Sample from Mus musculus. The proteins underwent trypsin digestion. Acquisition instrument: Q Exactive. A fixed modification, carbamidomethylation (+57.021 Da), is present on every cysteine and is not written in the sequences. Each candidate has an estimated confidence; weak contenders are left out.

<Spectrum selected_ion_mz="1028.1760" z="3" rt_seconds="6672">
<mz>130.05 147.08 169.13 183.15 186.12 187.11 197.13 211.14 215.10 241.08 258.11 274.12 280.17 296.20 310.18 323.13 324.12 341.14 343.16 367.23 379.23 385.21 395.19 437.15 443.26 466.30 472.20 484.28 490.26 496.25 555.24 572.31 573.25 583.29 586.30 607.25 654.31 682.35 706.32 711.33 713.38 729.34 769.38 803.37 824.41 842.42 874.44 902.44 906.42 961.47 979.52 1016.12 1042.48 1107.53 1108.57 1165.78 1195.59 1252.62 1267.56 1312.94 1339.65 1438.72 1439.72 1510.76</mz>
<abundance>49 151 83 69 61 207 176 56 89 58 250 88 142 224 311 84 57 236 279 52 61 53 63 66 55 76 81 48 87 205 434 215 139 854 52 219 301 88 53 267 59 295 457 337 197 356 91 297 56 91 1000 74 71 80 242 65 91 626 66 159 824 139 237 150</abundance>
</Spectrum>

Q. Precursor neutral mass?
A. That works out to 3081.506 Da: (m/z − 1.00728) × 3.

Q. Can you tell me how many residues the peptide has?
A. 28 residues long.

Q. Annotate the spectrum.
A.
y2 310.18
y3 496.25
y4 583.29
y5 682.35
y6 769.38
y8 979.52
y8²⁺ 490.26
y9 1108.57
y10 1195.59
y11 1252.62
y12 1339.65
y13 1438.72
b2 215.10
b3 343.16
b4 472.20
b5 573.25
b7 729.34
b8 842.42
y2-NH3²⁺ 147.08
b5-H2O 555.24
b6-H2O 654.31
b7-H2O 711.33
b8-H2O 824.41
a2 187.11
internal PV-CO 169.13
internal LP-CO 183.15
internal PV 197.13
internal LP 211.14
internal QE 258.11
internal SW 274.12
internal PVV 296.20
internal VGLP 367.23
internal FEC 437.15
internal PVVF 443.26
internal PISVS 484.28
internal PVVFE 572.31
y13 isotope 1439.72

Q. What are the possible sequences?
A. DVQETVGLPVVFECAVSGSEPISVSWYK
Assignment confidence: 99%

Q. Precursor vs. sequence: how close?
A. Computed m/z 1028.1741, giving +1.8 ppm error.

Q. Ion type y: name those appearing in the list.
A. y2, y3, y4, y5, y6, y8, y9, y10, y11, y12 and y13.

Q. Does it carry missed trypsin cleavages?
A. It has none.

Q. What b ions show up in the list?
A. b2, b3, b4, b5, b7 and b8.